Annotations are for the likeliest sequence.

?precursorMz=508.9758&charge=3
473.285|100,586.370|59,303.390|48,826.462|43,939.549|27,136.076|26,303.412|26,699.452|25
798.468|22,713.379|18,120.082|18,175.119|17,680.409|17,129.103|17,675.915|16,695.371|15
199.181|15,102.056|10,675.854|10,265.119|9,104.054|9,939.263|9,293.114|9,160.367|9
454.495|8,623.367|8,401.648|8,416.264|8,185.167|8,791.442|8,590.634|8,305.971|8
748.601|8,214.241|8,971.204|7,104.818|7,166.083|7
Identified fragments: [(104.054, "imm. M"), (175.119, "y1"), (416.264, "y4"), (473.285, "y5"), (586.370, "y6"), (695.371, "b6-H2O"), (699.452, "y7"), (713.379, "b6"), (798.468, "a7"), (826.462, "b7"), (939.549, "b8")]
Ranked matches: {"LRPQMSILLGGLAR": "90%"}
Chemical formula: C67H121N21O17S
Monoisotopic mass: 1523.8970 Da
Precursor error: +5.6 ppm
Matched intensity: 51%
Cleavages seen: 6 of 13
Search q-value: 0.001
Protein: RE23670p (Dmel\CG10914, Q8SZ15)
Protein positions: 454-467
Protein's organism: Drosophila melanogaster
Measured neutral mass: 1523.906 Da
Stretches of unproven order: L1-S6, G11-A13

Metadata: The sample is from Drosophila melanogaster. Proteins were subjected to digestion with trypsin. Peptide fragmentation: HCD.